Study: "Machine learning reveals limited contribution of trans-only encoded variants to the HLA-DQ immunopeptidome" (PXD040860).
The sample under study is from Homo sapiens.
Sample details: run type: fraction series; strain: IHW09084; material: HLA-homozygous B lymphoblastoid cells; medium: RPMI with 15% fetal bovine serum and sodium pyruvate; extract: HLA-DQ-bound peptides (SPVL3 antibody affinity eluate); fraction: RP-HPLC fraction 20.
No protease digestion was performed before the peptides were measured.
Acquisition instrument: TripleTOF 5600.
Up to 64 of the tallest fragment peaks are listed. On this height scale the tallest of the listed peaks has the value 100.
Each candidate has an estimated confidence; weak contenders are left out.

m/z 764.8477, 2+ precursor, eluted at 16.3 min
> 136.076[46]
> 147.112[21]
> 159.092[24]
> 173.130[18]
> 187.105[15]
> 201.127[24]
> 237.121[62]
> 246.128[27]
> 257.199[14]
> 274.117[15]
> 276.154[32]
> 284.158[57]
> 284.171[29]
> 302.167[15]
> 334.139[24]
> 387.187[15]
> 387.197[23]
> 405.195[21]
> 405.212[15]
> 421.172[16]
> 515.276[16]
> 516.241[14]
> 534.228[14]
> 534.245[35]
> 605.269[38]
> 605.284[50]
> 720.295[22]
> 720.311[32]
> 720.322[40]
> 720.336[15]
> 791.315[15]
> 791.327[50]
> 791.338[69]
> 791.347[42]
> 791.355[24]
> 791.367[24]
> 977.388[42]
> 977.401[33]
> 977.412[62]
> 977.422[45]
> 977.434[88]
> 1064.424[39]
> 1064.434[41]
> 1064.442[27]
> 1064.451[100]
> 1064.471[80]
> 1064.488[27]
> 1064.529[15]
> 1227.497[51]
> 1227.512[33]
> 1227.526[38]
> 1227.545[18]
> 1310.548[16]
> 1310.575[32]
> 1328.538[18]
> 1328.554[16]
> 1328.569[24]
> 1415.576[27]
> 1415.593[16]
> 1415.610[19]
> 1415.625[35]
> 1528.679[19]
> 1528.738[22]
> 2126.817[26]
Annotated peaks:
m/z 147.112: y1 +K
m/z 276.154: y2 +E
m/z 405.195: y3 +E
m/z 534.245: y4 +E
m/z 605.284: y5 +A
m/z 720.311: y6 +D
m/z 791.338: y7 +A
m/z 977.422: y8 +W
m/z 1064.451: y9 +S
m/z 1227.512: y10 +Y
m/z 1328.569: y11 +T
m/z 1415.593: y12 +S
m/z 201.127: b2 +IS
m/z 302.167: b3 +T
m/z 387.187: y3-H2O
m/z 1310.548: y11-H2O
m/z 284.158: b3-H2O
m/z 720.336: b6-H2O
m/z 791.367: b7-H2O
m/z 977.434: b9-H2O
m/z 173.130: a2
m/z 1528.679: precursor
m/z 274.117: int(SW)
m/z 136.076: Imm-Y
m/z 159.092: Imm-W
Sequence: ISTYSWADAEEEK
Assignment confidence: 99%
Modifications: none; Calculated mass: 1527.6729 Da; Mass error: +5.2 ppm; Share of listed intensity explained: 42%; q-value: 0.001; Neutral mass: 1527.681 Da; Order not shown by the fragments: none